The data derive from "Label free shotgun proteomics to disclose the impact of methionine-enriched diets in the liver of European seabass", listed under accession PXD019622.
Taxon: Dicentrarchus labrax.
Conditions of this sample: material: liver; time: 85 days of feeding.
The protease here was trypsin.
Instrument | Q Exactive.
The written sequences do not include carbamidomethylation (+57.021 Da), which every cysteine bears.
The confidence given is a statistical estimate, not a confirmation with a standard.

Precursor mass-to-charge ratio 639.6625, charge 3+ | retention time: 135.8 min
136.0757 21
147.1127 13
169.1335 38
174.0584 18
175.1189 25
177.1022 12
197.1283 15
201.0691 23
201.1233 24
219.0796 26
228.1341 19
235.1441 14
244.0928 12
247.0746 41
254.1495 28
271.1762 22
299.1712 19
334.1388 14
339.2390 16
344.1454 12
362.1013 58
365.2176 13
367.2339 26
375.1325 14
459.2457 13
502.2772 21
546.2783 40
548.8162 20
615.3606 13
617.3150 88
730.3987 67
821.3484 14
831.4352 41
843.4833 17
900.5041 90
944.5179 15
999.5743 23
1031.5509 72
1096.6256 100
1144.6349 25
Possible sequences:
* MDQEGFLPVGLIASFHR (prob. 99%)
Modified residues: none | Calculated mass: 1915.9615 Da | Precursor error: +2.2 ppm | Intensity explained: 60% | Backbone bonds with an ion: 11 of 16 | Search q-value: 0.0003 | Residues the ladder does not order: M1-D2, E4-L7, F15-H16
Peak labels: 1096.6256 is y10, 900.5041 is y8, 617.3150 is y5, 730.3987 is y6, 247.0746 is b2, 546.2783 is y4, 169.1335 is int(PV-CO), 254.1495 is int(PVG), 219.0796 is a2, 367.2339 is int(LPVG), 175.1189 is y1, 999.5743 is y9, 548.8162 is y10²⁺, 843.4833 is y7, 197.1283 is int(PV), 334.1388 is int(EGF), 821.3484 is b7, 375.1325 is b3, 459.2457 is y3, 244.0928 is int(DQ)